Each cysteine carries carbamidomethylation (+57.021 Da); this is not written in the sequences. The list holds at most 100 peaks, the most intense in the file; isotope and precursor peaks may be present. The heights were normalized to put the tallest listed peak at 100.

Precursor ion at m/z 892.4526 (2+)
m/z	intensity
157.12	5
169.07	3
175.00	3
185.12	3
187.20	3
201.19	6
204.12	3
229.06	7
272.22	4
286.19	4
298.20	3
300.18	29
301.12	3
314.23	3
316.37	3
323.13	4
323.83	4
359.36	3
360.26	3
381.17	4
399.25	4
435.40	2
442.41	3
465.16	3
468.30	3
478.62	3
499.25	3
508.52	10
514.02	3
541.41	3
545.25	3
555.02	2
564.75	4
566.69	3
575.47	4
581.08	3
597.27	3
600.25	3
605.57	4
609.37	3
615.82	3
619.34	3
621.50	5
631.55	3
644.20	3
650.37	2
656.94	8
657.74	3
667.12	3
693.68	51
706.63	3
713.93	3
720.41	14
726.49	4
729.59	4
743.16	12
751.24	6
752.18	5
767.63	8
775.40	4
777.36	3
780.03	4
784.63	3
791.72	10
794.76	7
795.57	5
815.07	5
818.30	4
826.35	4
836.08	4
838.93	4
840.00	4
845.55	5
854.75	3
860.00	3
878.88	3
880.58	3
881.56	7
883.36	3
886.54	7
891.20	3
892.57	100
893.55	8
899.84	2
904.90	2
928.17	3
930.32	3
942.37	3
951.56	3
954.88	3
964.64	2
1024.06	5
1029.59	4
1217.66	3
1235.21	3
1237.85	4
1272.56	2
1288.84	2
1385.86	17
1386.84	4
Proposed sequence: DLAVPAEHAISGDGLYR 99%
Elemental formula: C78H122N22O26; Calculated mass: 1782.8901 Da; Precursor mass error: +0.3 ppm; Matched intensity: 30%; Backbone bonds with an ion: 9 of 16; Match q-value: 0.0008; Precursor neutral mass: 1782.891 Da; Residues whose order the peaks leave open: D1-L2, E7-H8, S11-D13, G14-R17
Assignments: y4 (508.52), y7 +SGD (767.63), y8 +I (880.58), y9 +A (951.56), y11 +EH (1217.66), y12 +A (1288.84), y13 +P (1385.86), y13++ (693.68), y14++ +V (743.16), b2 +DL (229.06), b3 +A (300.18), b4 +V (399.25), y1-H2O (157.12), y5-H2O (605.57), b9-H2O (886.54), a2 (201.19), a3 (272.22), y13 M+1 (1386.84)

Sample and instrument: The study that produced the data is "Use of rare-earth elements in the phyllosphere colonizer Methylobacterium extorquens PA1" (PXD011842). The sample originates from Methylorubrum extorquens PA1. The sample: strain: PA1; material: bacterial cells. Protein digestion was performed with trypsin. Spectra from Orbitrap Fusion, fragmentation method HCD. Fragments were measured at unit resolution, so match them within 0.5 m/z.